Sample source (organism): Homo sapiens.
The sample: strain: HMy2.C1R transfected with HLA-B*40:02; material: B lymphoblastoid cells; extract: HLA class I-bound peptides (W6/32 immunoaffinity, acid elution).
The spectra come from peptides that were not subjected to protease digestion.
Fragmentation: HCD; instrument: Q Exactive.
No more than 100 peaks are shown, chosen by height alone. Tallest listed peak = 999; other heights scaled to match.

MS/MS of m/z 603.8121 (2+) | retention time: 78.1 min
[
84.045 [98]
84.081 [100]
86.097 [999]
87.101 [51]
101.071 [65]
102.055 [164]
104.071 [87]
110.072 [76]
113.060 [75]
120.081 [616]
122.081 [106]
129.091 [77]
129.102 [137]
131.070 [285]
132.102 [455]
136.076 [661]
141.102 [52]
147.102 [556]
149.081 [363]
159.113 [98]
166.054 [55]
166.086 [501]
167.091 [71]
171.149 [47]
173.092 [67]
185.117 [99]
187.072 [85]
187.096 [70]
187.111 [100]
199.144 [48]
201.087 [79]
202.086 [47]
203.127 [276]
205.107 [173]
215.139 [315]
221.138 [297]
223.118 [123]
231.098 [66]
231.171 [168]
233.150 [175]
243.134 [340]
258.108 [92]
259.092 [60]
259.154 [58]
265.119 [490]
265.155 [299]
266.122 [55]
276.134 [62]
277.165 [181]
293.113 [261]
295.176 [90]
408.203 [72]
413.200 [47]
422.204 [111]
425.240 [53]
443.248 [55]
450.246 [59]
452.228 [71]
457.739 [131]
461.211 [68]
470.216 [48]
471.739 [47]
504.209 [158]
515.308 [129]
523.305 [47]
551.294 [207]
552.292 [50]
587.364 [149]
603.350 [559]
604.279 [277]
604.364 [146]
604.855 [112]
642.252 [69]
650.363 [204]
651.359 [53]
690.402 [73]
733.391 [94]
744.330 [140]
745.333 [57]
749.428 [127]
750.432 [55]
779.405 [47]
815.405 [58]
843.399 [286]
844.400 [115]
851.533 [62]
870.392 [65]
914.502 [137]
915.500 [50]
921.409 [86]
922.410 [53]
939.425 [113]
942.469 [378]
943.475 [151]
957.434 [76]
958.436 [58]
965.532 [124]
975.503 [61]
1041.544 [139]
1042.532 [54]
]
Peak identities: 166.086 y1, 265.155 y2, 914.502 y8, 293.113 b2, 744.330 b6, 843.399 b7, 422.204 b7++, 942.469 b8, 471.739 b8++, 1041.544 b9, 413.200 b7-H2O++, 265.119 a2, 815.405 a7, 450.246 internal-NHVV, 452.228 internal-SINH, 84.045 imm E-H2O, 86.097 imm L/I, 102.055 imm E, 110.072 imm H, 120.081 imm F, 136.076 imm Y, 87.101 imm L/I iso1, 167.091 y1 iso1, 266.122 a2 iso1, 745.333 b6 iso1, 844.400 b7 iso1, 915.500 y8 iso1, 943.475 b8 iso1
Candidate peptides:
1) YESINHVVVF (confidence 95%)
Modified residues: none
Precursor error: +1.3 ppm
Share of listed intensity explained: 40%
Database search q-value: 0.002
Species: Homo sapiens
Neutral mass: 1205.610 Da